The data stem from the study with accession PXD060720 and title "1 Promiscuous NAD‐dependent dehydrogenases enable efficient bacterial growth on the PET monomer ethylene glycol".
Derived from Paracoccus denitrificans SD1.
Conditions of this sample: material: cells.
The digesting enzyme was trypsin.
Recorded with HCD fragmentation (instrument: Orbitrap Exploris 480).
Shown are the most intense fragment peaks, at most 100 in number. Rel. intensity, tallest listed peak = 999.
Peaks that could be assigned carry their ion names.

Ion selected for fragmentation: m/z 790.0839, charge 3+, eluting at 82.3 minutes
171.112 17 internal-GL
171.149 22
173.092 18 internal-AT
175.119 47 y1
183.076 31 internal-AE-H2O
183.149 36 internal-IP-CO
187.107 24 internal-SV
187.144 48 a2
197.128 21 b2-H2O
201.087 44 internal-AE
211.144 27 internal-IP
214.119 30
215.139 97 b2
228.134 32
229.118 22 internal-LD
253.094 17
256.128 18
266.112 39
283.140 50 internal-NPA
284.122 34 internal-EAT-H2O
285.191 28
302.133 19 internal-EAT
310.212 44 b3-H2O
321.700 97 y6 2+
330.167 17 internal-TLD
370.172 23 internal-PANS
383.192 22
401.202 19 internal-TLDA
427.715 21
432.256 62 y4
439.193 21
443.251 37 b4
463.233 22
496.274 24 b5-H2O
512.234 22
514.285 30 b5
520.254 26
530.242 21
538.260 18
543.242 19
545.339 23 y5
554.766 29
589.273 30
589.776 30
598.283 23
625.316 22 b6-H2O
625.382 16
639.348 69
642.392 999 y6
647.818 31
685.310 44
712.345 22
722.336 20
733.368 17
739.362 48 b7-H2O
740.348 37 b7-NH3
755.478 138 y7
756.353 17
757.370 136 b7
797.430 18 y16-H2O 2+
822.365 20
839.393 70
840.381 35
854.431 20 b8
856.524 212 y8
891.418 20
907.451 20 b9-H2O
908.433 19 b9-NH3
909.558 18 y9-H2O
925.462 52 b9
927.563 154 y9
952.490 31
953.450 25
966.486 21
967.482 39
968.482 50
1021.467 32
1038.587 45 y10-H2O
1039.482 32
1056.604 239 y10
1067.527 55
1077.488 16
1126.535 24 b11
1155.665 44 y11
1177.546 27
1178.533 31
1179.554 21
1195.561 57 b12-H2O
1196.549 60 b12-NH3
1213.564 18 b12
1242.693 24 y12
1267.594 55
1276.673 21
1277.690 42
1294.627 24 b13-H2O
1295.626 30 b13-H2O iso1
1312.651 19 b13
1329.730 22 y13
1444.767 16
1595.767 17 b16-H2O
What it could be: {"LTLDAENPANSSVEATIPLSGLR": "confident"}
Modifications: none
Elemental formula: C101H170N28O37
Explained intensity: 71%
Bonds covered: 17 of 22
From protein: YceI family protein (Pden_0892, A1B0F9)
Protein's organism: Paracoccus denitrificans
Precursor neutral mass: 2367.230 Da
Order not shown by the fragments: L1-T2, L3-D4, E6-N7, S20-L22